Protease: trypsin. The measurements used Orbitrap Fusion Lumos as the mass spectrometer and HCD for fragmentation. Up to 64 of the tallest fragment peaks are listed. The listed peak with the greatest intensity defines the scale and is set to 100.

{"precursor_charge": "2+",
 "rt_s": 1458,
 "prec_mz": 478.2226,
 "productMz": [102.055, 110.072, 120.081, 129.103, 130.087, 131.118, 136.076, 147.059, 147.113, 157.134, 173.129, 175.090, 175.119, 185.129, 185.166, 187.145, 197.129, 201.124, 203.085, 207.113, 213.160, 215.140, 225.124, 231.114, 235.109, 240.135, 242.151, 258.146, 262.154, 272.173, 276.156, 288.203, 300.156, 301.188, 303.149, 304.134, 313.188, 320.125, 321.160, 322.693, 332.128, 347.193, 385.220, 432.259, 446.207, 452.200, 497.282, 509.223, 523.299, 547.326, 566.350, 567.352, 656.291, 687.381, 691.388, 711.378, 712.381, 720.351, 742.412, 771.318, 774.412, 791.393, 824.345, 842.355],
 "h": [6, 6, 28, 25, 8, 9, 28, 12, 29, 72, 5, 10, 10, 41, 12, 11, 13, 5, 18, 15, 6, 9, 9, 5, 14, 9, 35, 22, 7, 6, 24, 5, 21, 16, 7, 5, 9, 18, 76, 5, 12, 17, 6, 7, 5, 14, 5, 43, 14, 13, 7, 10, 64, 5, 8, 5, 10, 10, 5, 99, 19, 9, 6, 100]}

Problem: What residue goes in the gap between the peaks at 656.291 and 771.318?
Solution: The gap comes to 115.027. The residue that fits is aspartate (D), residue mass 115.027.

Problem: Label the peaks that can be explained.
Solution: immonium F (120.081) | y1-H2O (129.103) | y1-NH3 (130.087) | y1 (147.113) | a2 (157.134) | b2 (185.129) | b3 (300.156) | y2-H2O (303.149) | y2-NH3 (304.134) | DFG internal (320.125) | y2 (321.160) | y3 (452.200) | y4 (509.223) | y5 (656.291) | y6 (771.318) | y7-H2O (824.345) | y7 (842.355)

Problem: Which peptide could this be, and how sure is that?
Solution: IADFGMC(+71.04)K
P(correct): 0.90